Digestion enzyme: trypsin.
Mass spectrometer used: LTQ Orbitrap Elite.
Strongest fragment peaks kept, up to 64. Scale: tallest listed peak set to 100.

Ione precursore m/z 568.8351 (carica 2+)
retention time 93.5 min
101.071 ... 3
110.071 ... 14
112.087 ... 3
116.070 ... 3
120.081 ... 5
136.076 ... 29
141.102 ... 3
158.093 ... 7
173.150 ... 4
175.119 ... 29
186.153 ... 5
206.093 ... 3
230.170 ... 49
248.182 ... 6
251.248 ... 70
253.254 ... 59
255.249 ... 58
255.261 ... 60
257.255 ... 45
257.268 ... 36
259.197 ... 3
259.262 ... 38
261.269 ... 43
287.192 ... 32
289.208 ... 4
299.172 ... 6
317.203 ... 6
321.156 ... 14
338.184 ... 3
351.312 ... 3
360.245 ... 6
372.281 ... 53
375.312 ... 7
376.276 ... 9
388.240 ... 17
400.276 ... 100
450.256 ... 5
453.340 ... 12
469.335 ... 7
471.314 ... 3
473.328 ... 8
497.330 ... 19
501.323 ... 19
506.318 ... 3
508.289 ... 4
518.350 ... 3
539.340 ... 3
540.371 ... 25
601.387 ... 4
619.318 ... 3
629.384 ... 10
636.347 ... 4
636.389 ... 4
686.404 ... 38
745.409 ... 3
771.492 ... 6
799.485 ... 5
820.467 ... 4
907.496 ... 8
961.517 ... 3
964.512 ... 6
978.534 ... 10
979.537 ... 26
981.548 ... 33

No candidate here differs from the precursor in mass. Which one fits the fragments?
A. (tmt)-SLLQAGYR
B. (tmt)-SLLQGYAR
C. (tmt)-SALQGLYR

(C)
A count of matched b and y ions gives 5 for A, 3 for B and 11 for C.

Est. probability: 0.99
Ion assignments: 175.119 (y1), 338.184 (y2), 508.289 (y4), 636.347 (y5), 820.467 (y7), 317.203 (b1), 388.240 (b2), 501.323 (b3), 629.384 (b4), 686.404 (b5), 799.485 (b6), 158.093 (y1-NH3), 321.156 (y2-NH3), 619.318 (y5-NH3), 289.208 (a1), 360.245 (a2), 473.328 (a3), 601.387 (a4), 771.492 (a6), 101.071 (immonium Q), 112.087 (immonium R-NH3), 136.076 (immonium Y), 230.170 (intact tag)